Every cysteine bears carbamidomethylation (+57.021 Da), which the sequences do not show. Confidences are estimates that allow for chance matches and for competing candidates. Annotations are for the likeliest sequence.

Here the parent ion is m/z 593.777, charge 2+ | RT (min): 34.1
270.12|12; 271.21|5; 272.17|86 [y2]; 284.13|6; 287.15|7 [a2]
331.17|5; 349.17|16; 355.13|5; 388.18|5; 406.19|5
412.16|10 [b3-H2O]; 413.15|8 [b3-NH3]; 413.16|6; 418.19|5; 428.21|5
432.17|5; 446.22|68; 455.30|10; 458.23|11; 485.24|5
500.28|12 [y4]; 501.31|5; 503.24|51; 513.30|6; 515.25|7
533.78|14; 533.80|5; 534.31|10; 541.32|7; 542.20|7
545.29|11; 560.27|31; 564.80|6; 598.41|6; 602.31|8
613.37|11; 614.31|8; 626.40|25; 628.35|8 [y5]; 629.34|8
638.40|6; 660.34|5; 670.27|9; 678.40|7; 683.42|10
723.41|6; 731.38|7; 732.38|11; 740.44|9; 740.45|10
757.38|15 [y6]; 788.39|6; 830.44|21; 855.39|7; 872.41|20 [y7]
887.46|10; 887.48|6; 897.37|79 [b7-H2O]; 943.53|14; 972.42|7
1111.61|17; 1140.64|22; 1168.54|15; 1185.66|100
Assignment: QWDEQLDPR
Estimated confidence: 99%
Runners-up: none
Modifications: none; Molecular formula: C51H75N15O18; Calculated mass: 1185.5415 Da; Share of listed intensity explained: 26%; Protein's organism: Homo sapiens; Neutral mass: 1185.539 Da; Order not fixed by the main ion series: Q1-W2, L6-D7, P8-R9

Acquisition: The sample was sourced from Homo sapiens. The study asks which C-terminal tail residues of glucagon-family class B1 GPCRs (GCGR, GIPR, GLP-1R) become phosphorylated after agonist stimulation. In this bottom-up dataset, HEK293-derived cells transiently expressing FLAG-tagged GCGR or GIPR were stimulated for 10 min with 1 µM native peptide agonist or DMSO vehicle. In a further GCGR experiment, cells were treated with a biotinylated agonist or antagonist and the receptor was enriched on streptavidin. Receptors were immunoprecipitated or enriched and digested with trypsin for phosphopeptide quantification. Sample conditions: strain: FreeStyle 293-F; material: cells; treatment: glucagon (1-29); dose: 1 µM; time: 10 min. The sample was digested using trypsin.